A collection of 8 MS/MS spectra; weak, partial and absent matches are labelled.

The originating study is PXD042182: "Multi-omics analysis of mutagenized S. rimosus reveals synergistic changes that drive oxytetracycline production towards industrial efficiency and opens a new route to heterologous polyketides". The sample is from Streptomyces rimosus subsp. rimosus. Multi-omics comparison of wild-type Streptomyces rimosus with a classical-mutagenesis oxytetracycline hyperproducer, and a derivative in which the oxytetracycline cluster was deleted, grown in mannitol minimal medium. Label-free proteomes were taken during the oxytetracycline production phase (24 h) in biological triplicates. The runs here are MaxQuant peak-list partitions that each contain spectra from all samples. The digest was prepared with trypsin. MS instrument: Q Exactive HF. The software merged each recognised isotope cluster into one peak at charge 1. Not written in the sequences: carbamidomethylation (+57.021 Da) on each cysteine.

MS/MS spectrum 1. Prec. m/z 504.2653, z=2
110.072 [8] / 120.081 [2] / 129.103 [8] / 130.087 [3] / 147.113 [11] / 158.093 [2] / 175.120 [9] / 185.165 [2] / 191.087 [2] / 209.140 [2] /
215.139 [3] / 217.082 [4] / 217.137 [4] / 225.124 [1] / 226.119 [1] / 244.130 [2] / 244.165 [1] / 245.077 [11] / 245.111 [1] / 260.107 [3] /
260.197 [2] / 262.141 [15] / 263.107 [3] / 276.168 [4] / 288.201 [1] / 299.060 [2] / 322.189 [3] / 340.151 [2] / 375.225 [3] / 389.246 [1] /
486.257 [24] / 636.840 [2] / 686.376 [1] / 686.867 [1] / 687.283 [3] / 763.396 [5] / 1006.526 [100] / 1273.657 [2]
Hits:
1. MLSEVTATR (weak)
2. WVTVM[Oxidation]LDK (very weak)
Peak assignments (best match): y1 = 175.120; y7 = 763.396; y2 = 276.168; a2 = 217.137; y1-NH3 = 158.093

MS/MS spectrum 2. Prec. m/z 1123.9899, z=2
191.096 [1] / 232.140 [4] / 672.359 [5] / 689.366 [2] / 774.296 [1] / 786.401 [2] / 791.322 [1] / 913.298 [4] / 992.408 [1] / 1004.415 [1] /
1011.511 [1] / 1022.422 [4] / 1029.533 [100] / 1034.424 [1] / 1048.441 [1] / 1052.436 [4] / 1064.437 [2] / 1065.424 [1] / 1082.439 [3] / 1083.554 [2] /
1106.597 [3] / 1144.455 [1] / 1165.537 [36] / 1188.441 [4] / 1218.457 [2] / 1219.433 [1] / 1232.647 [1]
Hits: no reliable match

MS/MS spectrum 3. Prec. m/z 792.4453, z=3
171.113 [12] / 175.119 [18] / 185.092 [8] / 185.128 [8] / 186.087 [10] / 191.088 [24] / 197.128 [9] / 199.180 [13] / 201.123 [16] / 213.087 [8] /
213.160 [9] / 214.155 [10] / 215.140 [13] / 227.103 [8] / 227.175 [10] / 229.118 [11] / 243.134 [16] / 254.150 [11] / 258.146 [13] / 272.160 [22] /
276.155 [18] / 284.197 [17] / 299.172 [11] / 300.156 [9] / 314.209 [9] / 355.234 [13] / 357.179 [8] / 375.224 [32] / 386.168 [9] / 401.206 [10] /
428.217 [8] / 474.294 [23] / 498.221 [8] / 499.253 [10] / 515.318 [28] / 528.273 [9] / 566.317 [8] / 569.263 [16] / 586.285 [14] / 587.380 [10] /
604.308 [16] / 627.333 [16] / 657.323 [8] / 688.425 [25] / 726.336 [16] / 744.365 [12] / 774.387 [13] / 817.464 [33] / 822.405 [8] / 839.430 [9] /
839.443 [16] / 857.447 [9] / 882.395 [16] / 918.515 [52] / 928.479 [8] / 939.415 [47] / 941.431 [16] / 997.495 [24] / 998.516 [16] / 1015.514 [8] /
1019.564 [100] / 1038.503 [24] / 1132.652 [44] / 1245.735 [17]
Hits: no confident match

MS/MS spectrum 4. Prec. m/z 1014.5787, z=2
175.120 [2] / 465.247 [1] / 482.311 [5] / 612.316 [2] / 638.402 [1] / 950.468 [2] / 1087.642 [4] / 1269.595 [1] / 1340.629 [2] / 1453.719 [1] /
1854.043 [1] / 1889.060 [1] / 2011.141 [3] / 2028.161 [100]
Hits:
1. LVQEALTNARKHAPGAPVR (weak)
Peak assignments: y1 = 175.120; b18 = 1854.043

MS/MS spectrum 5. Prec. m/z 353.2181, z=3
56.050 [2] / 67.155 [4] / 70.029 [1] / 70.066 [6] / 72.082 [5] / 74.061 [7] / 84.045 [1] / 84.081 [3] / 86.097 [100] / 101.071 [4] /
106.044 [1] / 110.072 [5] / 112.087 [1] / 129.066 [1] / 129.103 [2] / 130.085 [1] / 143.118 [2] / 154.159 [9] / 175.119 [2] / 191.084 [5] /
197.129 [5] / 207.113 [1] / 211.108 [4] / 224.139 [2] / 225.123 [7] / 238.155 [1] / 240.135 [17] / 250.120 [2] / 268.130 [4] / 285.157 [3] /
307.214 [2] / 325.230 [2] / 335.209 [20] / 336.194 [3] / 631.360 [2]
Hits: unassigned

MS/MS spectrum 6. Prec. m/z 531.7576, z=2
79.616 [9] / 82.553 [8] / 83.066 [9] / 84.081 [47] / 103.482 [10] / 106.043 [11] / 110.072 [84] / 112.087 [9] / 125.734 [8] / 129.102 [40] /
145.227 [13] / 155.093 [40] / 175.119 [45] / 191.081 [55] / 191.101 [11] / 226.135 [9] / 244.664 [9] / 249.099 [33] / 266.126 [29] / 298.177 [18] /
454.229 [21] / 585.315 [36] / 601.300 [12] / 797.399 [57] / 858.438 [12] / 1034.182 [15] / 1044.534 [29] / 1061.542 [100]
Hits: unassigned

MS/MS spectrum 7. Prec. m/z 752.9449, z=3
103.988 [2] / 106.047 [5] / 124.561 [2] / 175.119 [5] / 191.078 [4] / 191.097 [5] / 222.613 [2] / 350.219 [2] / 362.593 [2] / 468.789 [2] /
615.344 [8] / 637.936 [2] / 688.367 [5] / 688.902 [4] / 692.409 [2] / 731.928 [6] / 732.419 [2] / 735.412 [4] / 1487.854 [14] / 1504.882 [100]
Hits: none found

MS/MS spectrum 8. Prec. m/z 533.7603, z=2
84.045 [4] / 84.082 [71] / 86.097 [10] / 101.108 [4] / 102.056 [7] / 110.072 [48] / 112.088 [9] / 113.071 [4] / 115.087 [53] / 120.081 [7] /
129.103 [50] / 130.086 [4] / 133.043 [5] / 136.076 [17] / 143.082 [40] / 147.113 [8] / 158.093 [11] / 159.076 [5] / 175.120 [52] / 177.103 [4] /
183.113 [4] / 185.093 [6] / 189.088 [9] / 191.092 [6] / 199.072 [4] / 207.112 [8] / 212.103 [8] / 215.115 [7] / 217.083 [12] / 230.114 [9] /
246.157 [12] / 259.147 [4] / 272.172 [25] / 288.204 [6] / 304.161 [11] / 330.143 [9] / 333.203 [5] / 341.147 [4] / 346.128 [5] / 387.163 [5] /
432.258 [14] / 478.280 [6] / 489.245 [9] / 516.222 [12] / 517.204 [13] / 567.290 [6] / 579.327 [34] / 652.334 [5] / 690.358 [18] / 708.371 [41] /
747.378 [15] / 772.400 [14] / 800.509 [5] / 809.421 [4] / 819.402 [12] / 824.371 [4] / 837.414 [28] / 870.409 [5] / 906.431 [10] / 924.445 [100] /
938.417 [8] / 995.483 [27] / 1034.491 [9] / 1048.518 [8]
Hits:
1. KNCADFGVR (weak)
Peak assignments: Imm-K-NH3 = 84.082; y1 = 175.120; y1-NH3 = 158.093; Imm-R-NH3 = 112.088; y8 = 938.417; Imm-F = 120.081; y4 = 478.280; Imm-C(cam) = 133.043; a1 = 101.108; y7 = 824.371